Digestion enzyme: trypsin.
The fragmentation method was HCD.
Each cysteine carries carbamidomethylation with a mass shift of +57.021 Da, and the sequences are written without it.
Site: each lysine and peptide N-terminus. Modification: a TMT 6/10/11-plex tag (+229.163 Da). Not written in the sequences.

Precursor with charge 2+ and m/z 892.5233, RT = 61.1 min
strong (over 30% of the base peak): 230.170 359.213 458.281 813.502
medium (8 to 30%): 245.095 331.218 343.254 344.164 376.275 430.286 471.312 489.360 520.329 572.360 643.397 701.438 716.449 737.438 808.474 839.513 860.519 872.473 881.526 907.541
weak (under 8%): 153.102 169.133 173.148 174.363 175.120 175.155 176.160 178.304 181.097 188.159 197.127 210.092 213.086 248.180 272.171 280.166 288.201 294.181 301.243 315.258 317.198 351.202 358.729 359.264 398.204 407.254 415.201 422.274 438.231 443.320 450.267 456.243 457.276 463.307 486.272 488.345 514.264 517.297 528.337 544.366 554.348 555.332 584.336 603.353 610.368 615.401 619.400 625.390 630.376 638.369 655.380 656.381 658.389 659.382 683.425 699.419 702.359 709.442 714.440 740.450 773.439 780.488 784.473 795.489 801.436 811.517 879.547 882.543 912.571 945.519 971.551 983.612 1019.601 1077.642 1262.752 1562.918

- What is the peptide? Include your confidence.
  EVPM[+15.9949]VAVPPVGSK
Chance of being right: 99%

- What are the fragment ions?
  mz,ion
813.502,y6
359.213,b1
458.281,b2
230.170,intact tag
430.286,a2
860.519,prec-CH4SO 2+
716.449,y5
520.329,y3
808.474,b6-CH4SO
376.275,y1
331.218,a1
907.541,b7-CH4SO
245.095,int. PM[+15.9949]
737.438,b5-CH4SO
872.473,b6
344.164,int. VPM[+15.9949]
351.202,int. PPVG
415.201,int. PM[+15.9949]VA
638.369,b4-CH4SO
912.571,y7
699.419,y5-NH3
463.307,y2
801.436,b5
407.254,y6 2+
619.400,y4
555.332,b3
795.489,y6-H2O
294.181,int. VPP
773.439,a5
971.551,b7
983.612,y8
169.133,int. VP-CO
438.231,int. PPVGS
197.127,int. VP

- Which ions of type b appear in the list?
  b1, b2, b3, b5, b6 and b7.